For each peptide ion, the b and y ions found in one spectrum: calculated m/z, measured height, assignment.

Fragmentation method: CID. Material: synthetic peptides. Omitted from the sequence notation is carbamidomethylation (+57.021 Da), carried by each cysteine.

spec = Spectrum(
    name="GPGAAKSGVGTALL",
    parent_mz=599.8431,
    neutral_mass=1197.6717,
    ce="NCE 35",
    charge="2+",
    masses=[1067.58,1044.60,987.58,954.50,916.55,883.46,845.51,782.42,725.39,717.41,630.38,626.33,573.36,571.33,569.30,534.30,522.81,494.30,482.27,477.75,474.29,442.24,354.18,316.22,283.14,245.19,212.10],
    heights=[3,2,5,44,12,15,14,6,22,9,2,5,6,3,8,100,1,2,15,42,6,5,17,2,6,13,3],
    annotation=["b13","y12","y11","b12","y10","b11","y9","b10","b9","y8","y7","b8","y6","y13++","b7","b13++","y12++","y11++","b6","b12++","y5","b11++","b5","y3","b4","y2","b3"]
)

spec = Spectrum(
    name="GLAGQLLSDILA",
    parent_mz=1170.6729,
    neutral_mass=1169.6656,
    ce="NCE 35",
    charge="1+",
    masses=[1081.63,1000.57,968.54,929.53,872.51,855.46,740.43,653.40,540.31,427.23],
    heights=[100,2,98,1,2,23,6,9,5,2],
    annotation=["b11","y10","b10","y9","y8","b9","b8","b7","b6","b5"]
)

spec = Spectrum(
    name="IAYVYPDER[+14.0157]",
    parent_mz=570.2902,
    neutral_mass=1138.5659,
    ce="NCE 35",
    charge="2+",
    masses=[1026.49,955.45,822.40,792.39,693.32,610.32,530.26,513.75,478.23,447.26,433.20,348.19,347.16,318.18,189.13,185.13],
    heights=[3,26,4,28,100,29,53,2,52,38,1,22,2,9,1,4],
    annotation=["y8","y7","b7","y6","y5","b5","y4","y8++","y7++","b4","y3","b3","y5++","y2","y1","b2"]
)

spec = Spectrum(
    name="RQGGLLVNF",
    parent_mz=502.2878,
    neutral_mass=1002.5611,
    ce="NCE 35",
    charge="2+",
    masses=[838.49,724.45,662.39,625.38,512.29,492.28,419.75,379.20,362.73,313.19,285.17,280.13,200.11,166.09],
    heights=[26,100,2,33,10,15,62,16,17,2,2,54,3,14],
    annotation=["b8","b7","y6","b6","b5","y4","b8++","y3","b7++","b6++","b2","y2","b4++","y1"]
)

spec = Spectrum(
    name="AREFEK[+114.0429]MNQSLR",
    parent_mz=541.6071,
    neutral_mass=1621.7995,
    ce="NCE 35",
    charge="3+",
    masses=[1006.48,875.44,748.38,724.85,698.34,668.31,633.82,633.30,624.79,617.34,560.76,503.29,495.76,438.22,375.24,374.69,357.19,309.17,288.20,252.63,228.15,175.12],
    heights=[2,5,19,3,3,3,8,23,4,41,8,100,15,11,24,6,3,1,4,1,2,2],
    annotation=["b7","b6","y6","b11++","y10++","b10++","y9++","b5","b9++","y5","b8++","y4","y7++","b6++","y3","y6++","b3","y5++","y2","b4++","b2","y1"]
)

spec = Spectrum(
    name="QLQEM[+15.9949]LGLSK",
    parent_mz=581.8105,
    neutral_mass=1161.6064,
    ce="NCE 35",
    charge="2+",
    masses=[921.47,793.41,664.37,517.33,461.24,404.25,347.23,234.14],
    heights=[50,100,38,62,50,88,25,75],
    annotation=["y8","y7","y6","y5","y8++","y4","y3","y2"]
)